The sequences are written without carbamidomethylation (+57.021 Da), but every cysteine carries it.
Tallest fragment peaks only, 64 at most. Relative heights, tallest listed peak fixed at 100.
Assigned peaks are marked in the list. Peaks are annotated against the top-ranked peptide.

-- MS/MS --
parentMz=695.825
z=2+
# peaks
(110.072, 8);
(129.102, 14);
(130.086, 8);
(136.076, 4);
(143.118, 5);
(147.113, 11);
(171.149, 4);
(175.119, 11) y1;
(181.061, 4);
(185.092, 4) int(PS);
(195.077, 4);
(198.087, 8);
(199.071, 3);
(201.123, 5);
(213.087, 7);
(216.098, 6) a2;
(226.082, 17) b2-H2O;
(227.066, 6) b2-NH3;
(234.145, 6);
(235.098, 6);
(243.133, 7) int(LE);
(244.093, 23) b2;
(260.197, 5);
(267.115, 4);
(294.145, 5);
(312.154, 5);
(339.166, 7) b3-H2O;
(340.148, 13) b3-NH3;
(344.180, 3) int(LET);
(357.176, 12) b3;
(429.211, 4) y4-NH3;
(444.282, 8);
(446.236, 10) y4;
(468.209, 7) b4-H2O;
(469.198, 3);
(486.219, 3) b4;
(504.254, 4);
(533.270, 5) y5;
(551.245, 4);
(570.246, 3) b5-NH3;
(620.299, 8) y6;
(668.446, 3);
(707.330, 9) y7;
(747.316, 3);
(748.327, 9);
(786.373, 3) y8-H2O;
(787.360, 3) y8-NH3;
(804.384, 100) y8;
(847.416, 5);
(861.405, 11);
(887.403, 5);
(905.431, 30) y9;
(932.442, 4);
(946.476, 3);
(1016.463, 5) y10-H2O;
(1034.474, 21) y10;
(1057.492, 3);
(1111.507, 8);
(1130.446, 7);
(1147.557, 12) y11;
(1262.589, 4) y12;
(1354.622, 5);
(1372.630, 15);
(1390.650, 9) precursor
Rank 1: QDLETPSSSPSSR - 99%
Formula: C55H91N17O25 | Calculated monoisotopic mass: 1389.6372 Da | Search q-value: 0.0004 | Observed mass: 1389.635 Da | Order taken from the database: P10-S12

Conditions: Species listed for the study: Spodoptera frugiperda and Trichoplusia ni. The protease here was trypsin. The peak lists were processed by MaxQuant, which moves fragments of known charge to their 1+ m/z.